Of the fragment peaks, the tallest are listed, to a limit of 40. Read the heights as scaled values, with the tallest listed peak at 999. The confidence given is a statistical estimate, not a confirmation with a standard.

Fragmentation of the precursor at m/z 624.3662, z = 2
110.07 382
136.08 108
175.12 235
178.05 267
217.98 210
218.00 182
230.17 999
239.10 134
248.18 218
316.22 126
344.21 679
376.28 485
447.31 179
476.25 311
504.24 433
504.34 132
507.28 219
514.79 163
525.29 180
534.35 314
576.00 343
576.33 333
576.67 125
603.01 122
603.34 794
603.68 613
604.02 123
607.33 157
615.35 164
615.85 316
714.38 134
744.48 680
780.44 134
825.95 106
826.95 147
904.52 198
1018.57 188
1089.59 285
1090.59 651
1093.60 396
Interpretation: (tmt)-NC(cam)PISAK(tmt)
Est. probability: 99%
Calculated mass: 1246.7109 Da | Share of listed intensity explained: 42% | Backbone bonds with an ion: 5 of 6 | Source protein: Microtubule-actin cross-linking factor 1 (Macf1, D3ZHV2) | Protein positions: 2757-2763 | Species: Rattus norvegicus | Neutral mass: 1246.718 Da | Order not shown by the fragments: P3-I4
Fragment ions: 230.17 cleaved tag; 744.48 y5+; 344.21 b1+; 376.28 y1+; 504.24 b2+; 615.85 p-NH3++; 534.35 y3+; 476.25 a2+; 904.52 y6+; 447.31 y2+; 615.35 p-H2O++; 714.38 b4+; 316.22 a1+

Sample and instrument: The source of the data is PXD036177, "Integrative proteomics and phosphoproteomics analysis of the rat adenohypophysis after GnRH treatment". The biological source of the sample is Rattus norvegicus. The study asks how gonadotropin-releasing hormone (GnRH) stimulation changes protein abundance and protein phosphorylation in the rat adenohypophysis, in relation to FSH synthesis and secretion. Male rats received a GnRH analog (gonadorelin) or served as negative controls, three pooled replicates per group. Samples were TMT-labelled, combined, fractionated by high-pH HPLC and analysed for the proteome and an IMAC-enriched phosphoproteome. Sample details: material: adenohypophysis; multiplexed conditions: negative control and GnRH (gonadorelin) treated. Cleaved with trypsin. Acquired on Q Exactive HF with HCD.